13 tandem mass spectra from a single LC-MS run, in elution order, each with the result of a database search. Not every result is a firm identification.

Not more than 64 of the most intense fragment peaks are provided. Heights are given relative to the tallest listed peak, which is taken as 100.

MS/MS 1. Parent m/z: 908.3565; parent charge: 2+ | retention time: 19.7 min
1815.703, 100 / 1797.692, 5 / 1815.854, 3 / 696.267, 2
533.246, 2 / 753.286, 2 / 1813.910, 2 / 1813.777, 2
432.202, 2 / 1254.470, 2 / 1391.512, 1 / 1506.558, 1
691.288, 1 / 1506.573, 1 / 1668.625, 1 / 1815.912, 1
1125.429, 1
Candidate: FYNHESC[Carbamidomethyl]GQC[Carbamidomethyl]TPC[Carbamidomethyl]R (high)
Matched peaks: 432.202 y3; 533.246 y4; 691.288 b5; 696.267 y11(2+); 753.286 y12(2+); 1125.429 y9; 1254.470 y10; 1391.512 y11; 1668.625 y13; 1815.703 parent

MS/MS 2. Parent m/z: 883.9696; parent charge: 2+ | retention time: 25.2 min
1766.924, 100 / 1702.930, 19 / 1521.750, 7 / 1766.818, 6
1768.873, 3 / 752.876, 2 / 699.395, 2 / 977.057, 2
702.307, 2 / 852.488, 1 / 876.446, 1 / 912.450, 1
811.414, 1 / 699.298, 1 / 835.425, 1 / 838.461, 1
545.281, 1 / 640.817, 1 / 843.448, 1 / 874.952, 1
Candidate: AM[Oxidation]IHRVENTPNIEVK (low)
Matched peaks: 699.395 y6; 752.876 b13-NH3(2+); 835.425 b7-H2O; 874.952 parent-H2O(2+); 1521.750 b13; 1766.924 parent

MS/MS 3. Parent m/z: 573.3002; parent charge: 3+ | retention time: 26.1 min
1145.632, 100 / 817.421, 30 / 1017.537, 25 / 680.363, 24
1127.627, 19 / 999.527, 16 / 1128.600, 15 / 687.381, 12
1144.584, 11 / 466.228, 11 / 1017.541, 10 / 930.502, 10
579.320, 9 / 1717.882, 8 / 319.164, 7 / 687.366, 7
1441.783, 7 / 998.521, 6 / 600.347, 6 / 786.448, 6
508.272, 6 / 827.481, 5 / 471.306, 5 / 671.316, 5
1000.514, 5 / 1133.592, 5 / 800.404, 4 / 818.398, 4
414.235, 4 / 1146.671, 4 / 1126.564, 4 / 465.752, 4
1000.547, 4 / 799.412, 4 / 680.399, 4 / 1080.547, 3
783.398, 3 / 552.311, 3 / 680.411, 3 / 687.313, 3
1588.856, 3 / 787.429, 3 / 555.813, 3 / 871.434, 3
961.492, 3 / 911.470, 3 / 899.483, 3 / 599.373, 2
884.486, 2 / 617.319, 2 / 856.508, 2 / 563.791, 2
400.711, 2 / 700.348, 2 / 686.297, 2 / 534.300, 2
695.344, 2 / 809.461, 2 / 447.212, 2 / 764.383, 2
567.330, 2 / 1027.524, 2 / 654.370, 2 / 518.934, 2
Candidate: EFNGKELNVSEAKPR (high)
Matched peaks: 471.306 y4; 600.347 y5; 687.313 b6-H2O; 687.381 y6; 786.448 y7; 800.404 b7-H2O; 818.398 b7; 1441.783 y13; 1588.856 y14; 1717.882 parent

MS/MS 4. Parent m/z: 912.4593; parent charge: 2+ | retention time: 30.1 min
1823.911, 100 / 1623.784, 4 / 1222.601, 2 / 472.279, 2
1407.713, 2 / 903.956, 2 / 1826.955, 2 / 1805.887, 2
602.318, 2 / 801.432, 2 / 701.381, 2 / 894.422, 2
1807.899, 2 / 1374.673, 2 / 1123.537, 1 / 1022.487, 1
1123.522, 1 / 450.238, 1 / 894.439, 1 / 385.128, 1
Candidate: SLSEGKVTQSEIDMATK (high)
Matched peaks: 450.238 y4; 602.318 b6; 701.381 b7; 894.422 y8; 903.956 parent-NH3(2+); 1022.487 y9; 1123.537 y10; 1222.601 y11; 1374.673 b13; 1407.713 y13; 1623.784 y15; 1823.911 parent

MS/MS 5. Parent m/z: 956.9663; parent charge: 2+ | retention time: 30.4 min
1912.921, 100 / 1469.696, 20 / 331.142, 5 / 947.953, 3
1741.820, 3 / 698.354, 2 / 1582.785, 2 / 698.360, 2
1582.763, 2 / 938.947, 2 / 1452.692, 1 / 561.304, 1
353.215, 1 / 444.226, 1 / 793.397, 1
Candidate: GLC[Carbamidomethyl]LPSGSNLTDHEKER (high)
Matched peaks: 331.142 b3; 444.226 b4; 561.304 y4; 698.360 y5; 947.953 parent-H2O(2+); 1452.692 y13-NH3; 1469.696 y13; 1582.785 y14; 1912.921 parent

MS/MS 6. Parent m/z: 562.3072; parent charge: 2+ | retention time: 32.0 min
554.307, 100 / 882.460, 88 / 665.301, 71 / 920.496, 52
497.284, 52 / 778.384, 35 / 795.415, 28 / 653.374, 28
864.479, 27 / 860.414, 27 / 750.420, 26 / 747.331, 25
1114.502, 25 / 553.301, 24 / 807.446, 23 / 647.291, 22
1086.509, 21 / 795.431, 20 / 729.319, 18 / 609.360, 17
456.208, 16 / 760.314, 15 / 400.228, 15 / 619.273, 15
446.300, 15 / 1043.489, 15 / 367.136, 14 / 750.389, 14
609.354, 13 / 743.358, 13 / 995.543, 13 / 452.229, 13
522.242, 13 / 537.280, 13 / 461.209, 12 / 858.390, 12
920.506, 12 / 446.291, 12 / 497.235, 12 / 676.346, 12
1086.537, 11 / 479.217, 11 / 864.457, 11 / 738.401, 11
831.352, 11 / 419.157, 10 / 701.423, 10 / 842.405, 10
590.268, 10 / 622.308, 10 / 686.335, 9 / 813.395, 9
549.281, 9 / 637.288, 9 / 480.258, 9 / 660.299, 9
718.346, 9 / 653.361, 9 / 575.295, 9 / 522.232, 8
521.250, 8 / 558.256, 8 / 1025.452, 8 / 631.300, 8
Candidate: QLSGEYSLVK (very high)
Matched peaks: 446.300 y4; 497.235 b5-H2O; 553.301 parent-H2O(2+); 609.360 y5; 660.299 b6-H2O; 738.401 y6; 747.331 b7-H2O; 778.384 y7-NH3; 795.431 y7; 860.414 b8-H2O; 864.457 y8-H2O; 882.460 y8; 995.543 y9

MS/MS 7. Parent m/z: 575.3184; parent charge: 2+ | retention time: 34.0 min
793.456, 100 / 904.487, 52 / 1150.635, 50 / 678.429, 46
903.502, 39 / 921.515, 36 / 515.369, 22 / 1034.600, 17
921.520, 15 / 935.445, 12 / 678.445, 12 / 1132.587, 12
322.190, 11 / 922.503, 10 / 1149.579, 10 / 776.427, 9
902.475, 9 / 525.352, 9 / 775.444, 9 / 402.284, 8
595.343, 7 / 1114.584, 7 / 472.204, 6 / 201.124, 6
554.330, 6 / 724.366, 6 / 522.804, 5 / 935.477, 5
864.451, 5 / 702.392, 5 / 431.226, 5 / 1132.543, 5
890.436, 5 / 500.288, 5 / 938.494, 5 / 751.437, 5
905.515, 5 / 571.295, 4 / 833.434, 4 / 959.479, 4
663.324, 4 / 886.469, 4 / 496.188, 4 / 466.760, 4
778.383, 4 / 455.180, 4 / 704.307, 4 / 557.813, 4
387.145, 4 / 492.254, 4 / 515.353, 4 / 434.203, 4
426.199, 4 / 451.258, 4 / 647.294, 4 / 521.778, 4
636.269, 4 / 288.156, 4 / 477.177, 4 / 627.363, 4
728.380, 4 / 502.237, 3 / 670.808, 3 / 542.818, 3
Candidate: DLQDYIVKR (very high)
Matched peaks: 201.124 a2; 402.284 y3; 455.180 b4-NH3; 472.204 b4; 515.369 y4; 678.429 y5; 775.444 y6-H2O; 776.427 y6-NH3; 793.456 y6; 903.502 y7-H2O; 904.487 y7-NH3; 921.515 y7; 1034.600 y8

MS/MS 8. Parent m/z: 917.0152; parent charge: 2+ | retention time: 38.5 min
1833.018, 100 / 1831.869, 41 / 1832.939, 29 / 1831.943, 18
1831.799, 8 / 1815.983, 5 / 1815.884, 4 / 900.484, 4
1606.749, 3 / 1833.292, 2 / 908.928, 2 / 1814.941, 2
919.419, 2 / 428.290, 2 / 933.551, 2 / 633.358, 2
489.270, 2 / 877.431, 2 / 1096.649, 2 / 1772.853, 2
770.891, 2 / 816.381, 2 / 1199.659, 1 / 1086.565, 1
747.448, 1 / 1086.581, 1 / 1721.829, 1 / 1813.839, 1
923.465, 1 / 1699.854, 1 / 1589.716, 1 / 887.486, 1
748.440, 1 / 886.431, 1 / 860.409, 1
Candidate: KGVSYVLSVPVTNPSGTK (low)
Matched peaks: 489.270 y5; 747.448 b7; 900.484 y9; 933.551 b9; 1086.581 y11; 1199.659 y12; 1833.018 parent

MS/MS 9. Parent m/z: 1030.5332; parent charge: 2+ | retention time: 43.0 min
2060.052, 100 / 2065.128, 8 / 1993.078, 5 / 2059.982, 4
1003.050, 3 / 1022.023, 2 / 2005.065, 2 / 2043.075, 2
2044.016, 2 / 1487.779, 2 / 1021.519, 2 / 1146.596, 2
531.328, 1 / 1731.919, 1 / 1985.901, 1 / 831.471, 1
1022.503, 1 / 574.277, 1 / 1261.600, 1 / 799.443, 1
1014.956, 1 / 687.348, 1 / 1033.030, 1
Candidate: EAQIMLLDWEKGDEKVR (high)
Matched peaks: 531.328 y4; 799.443 b7; 831.471 y7; 1021.519 parent-H2O(2+); 1022.023 parent-NH3(2+); 1146.596 y9; 1487.779 y12; 1731.919 y14; 2060.052 parent

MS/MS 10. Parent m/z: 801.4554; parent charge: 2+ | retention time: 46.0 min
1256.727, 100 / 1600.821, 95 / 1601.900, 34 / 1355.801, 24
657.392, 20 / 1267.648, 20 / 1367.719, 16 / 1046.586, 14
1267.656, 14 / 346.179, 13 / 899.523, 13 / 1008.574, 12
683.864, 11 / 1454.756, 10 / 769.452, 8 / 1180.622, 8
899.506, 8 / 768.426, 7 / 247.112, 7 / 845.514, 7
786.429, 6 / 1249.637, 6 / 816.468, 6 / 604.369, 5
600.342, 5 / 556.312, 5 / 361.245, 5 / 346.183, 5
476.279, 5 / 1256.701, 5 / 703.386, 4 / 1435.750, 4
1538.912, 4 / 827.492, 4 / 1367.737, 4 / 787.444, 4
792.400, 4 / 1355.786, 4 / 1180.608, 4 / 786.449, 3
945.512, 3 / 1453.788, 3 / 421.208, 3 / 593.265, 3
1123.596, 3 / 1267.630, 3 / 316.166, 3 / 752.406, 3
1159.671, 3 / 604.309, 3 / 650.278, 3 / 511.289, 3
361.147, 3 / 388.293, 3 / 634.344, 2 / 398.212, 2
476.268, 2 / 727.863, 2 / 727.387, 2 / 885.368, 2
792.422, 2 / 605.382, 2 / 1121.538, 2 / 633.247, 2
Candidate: VM[Oxidation]VPLFIEPGDKIK (very high)
Matched peaks: 247.112 b2; 346.179 b3; 388.293 y3; 511.289 internal PGDKI; 556.312 b5; 600.342 internal PLFIE; 657.392 y6; 703.386 b6; 768.426 y7-H2O; 769.452 parent-CH4SO(2+); 786.429 y7; 816.468 b7; 899.523 y8; 945.512 b8; 1046.586 y9; 1159.671 y10; 1256.727 y11; 1355.786 y12; 1601.900 parent

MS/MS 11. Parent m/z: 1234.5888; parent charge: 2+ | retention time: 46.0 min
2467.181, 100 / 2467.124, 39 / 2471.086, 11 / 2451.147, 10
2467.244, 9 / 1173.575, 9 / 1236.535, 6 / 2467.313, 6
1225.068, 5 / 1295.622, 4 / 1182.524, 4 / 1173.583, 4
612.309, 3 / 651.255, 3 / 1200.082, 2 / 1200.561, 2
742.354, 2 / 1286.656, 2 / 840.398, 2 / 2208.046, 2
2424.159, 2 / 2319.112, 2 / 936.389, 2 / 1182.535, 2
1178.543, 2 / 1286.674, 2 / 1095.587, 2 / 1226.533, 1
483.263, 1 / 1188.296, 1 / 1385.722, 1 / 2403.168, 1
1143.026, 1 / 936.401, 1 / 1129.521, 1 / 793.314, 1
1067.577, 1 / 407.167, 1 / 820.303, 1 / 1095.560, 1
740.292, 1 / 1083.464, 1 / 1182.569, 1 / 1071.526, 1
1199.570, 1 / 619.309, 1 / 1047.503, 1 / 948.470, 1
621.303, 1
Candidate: FNNQM[Oxidation]GEVFVLPQSELQENTK (high)
Matched peaks: 619.309 y5; 651.255 b5; 820.303 b7-NH3; 936.389 b8; 948.470 y8; 1083.464 b9; 1173.575 y10; 1182.524 b10; 1286.656 y11; 1295.622 b11; 1385.722 y12

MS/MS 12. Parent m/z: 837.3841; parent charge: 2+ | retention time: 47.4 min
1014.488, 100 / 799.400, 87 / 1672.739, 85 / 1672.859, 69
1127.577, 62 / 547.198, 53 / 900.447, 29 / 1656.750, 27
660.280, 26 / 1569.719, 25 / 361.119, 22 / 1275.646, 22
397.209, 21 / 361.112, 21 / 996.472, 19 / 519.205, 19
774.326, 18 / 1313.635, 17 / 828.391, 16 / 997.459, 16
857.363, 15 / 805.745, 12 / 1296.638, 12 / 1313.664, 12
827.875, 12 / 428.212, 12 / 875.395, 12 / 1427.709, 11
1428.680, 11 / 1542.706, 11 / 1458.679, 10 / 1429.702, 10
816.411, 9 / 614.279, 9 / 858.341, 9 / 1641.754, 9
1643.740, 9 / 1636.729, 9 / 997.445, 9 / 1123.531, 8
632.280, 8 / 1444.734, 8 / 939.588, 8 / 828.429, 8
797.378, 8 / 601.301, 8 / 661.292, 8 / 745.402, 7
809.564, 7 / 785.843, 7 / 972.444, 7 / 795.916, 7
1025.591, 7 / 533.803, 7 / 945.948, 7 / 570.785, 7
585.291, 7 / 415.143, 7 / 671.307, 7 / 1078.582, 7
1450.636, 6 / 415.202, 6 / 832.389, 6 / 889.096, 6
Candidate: NMDWINTPTGFSYK (very high)
Matched peaks: 361.119 b3; 397.209 y3; 415.202 internal DWI; 519.205 a4; 547.198 b4; 601.301 y5; 660.280 b5; 774.326 b6; 799.400 y7; 828.391 parent-H2O(2+); 857.363 b7-H2O; 858.341 b7-NH3; 900.447 y8; 996.472 y9-H2O; 997.459 y9-NH3; 1014.488 y9; 1127.577 y10; 1296.638 y11-NH3; 1313.664 y11; 1428.680 y12; 1542.706 y13-NH3

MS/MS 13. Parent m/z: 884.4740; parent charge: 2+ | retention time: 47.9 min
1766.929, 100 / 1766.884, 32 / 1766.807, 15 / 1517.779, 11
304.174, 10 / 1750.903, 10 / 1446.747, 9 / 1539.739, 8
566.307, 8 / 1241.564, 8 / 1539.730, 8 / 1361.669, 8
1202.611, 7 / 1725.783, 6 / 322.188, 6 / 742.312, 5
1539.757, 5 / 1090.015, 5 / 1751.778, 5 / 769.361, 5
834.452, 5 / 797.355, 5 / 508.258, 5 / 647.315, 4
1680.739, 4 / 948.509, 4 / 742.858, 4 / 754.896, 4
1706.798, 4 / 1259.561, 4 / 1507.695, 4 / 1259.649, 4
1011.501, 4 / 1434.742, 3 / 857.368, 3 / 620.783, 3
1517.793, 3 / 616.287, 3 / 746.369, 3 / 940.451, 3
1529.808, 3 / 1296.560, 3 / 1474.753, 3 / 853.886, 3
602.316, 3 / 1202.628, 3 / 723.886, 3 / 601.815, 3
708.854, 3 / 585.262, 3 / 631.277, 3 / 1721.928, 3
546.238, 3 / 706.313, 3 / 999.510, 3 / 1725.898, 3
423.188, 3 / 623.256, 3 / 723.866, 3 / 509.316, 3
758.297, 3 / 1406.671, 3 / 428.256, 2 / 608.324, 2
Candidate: HLAPFPPSSPC[Carbamidomethyl]VALFK (high)
Matched peaks: 304.174 b3-H2O; 322.188 b3; 566.307 b5; 601.815 y11(2+); 602.316 y11(2+) 13C; 834.452 y7; 1202.628 y11; 1361.669 b13; 1446.747 y13; 1474.753 b14; 1517.779 y14

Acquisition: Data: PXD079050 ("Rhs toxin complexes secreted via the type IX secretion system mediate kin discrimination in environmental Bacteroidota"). Origin (species): Chryseobacterium nematophagum. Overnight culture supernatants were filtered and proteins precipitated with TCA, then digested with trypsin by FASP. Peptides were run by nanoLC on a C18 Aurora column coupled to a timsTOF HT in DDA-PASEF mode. Experimental condition: material: culture supernatant (secreted proteins); time: overnight culture; extract: TCA precipitation. Peptides were produced with trypsin as the protease. For these measurements the instrument was timsTOF HT.